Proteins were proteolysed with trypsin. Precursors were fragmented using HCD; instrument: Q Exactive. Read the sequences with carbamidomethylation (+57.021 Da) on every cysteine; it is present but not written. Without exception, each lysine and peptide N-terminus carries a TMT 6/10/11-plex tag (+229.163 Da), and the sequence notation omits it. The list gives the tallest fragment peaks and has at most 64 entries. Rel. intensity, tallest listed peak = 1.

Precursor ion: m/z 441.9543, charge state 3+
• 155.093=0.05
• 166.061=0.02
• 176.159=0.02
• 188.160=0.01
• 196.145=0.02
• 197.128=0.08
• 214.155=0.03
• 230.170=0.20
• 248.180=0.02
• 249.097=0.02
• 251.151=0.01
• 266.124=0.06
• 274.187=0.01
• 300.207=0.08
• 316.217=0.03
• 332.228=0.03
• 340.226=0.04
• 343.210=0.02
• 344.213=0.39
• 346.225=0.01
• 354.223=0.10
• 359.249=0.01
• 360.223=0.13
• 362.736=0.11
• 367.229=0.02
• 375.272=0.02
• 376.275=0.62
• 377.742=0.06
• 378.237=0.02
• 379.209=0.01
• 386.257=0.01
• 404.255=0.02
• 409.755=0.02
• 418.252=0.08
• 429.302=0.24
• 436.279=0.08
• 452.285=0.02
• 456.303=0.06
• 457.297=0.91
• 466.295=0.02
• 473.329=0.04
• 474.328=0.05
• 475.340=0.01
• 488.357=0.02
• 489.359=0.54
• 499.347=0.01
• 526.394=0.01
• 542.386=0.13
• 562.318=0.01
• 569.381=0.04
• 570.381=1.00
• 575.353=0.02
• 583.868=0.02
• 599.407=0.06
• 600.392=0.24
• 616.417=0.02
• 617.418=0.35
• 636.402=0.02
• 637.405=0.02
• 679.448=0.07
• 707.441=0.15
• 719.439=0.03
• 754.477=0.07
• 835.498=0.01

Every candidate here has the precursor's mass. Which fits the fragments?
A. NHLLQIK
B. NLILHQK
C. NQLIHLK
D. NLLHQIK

Candidate D.

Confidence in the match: 90%
Alternatives: NLLHQLK [10%]
Annotation, assuming the first: 230.170: cleaved tag, 251.151: int(LH), 266.124: int(HQ), 316.217: a1, 344.213: b1, 354.223: b4²⁺, 359.249: y1-NH3, 376.275: y1, 377.742: y4²⁺, 379.209: int(LHQ), 418.252: b5²⁺, 429.302: a2, 436.279: parent-NH3³⁺, 457.297: b2, 489.359: y2, 542.386: a3, 570.381: b3, 599.407: y3-H2O, 600.392: y3-NH3, 617.418: y3, 679.448: a4, 707.441: b4, 754.477: y4, 835.498: b5